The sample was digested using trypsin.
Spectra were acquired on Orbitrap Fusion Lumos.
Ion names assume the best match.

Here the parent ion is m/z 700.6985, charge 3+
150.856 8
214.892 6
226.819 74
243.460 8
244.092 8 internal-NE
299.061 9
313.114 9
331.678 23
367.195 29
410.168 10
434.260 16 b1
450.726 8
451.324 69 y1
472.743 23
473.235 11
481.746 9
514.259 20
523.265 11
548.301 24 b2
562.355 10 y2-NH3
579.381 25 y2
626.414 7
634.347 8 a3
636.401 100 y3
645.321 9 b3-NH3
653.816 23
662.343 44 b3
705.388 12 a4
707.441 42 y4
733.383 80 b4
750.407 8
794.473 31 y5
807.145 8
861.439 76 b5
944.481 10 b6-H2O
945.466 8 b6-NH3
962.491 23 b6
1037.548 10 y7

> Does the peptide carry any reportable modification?
Modified: yes (a TMTpro tag on the N-terminus and a TMTpro tag on K14).

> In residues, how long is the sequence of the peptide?
It has 14 residues.

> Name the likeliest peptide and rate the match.
[TMTpro]-ENNAQTTNESAGQK[TMTpro]
Match confidence: 99%

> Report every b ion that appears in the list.
b1, b2, b3, b4, b5 and b6.